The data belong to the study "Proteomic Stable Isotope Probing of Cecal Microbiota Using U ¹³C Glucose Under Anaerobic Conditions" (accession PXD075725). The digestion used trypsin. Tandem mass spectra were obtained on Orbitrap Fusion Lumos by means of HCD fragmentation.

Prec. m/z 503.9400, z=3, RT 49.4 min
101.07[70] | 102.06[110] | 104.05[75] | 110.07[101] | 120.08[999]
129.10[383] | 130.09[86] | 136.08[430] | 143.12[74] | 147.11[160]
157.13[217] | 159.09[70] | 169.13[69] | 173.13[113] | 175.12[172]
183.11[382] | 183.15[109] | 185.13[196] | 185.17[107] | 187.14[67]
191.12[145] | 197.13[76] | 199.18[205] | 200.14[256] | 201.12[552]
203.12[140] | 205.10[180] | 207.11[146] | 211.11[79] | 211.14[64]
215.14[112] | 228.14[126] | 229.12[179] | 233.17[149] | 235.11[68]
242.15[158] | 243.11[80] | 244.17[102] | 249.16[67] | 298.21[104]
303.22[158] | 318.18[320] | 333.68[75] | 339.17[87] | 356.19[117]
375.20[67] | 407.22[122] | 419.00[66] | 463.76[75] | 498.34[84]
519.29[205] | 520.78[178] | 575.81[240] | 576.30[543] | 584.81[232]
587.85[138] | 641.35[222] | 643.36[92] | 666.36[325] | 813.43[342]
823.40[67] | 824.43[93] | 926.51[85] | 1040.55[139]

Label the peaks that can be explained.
{"175.12": "y1", "303.22": "y2", "519.29": "y4", "666.36": "y5", "333.68": "y5(2+)", "813.43": "y6", "407.22": "y6(2+)", "926.51": "y7", "463.76": "y7(2+)", "1040.55": "y8", "520.78": "y8(2+)", "584.81": "y9(2+)", "641.35": "y10(2+)", "229.12": "b2", "575.81": "y9-H2O(2+)", "576.30": "y9-NH3(2+)", "211.11": "b2-H2O", "102.06": "a1", "201.12": "a2", "200.14": "internal NL-CO", "207.11": "internal FS-CO", "228.14": "internal NL", "235.11": "internal FS", "242.15": "internal IQ", "243.11": "internal QN", "356.19": "internal IQN", "375.20": "internal NLF", "101.07": "imm Q", "120.08": "imm F"}

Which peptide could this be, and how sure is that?
EVIQNLFFSEKR
Confidence: almost certain